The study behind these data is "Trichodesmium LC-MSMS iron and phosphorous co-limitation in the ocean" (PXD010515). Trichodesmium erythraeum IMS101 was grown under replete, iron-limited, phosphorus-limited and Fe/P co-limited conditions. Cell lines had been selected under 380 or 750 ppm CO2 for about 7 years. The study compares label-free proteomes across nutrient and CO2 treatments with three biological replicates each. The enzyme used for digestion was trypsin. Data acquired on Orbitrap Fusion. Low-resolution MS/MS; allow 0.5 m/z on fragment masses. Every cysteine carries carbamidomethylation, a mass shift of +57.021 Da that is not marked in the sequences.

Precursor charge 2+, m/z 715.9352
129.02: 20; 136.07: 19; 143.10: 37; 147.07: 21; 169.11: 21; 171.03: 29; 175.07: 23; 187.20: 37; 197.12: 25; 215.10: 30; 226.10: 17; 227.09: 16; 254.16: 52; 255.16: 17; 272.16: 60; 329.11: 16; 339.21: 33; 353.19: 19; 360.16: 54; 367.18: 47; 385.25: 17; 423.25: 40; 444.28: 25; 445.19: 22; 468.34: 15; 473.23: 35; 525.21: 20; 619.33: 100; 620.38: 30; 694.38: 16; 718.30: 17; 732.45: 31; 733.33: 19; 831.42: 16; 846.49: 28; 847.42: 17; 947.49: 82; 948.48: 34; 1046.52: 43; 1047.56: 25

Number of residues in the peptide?
Residue count: 13.

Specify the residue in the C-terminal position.
It is lysine (K).

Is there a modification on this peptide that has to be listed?
No, none to report.

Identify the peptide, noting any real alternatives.
#1 GLTLVTNLPVYIK	very high

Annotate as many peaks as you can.
y1 147.07, y3 423.25, y5 619.33, y6 732.45, y7 846.49, y8 947.49, y9 1046.52, b2 171.03, b3 272.16, b4 385.25, y1-H2O 129.02, b3-H2O 254.16, a2 143.10, b4-H2O or y6 2+ 367.18, Y immonium 136.07, y5 isotope 620.38, y6 isotope 733.33, y7 isotope 847.42, y8 isotope 948.48, y9 isotope 1047.56

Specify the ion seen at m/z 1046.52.
m/z 1046.52 = y9; the last 9 residues (VTNLPVYIK), charge 1+.

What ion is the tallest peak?
You are looking at y5 at m/z 619.33, which corresponds to the last 5 residues (PVYIK), charge 1+.

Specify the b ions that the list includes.
b2, b3 and b4.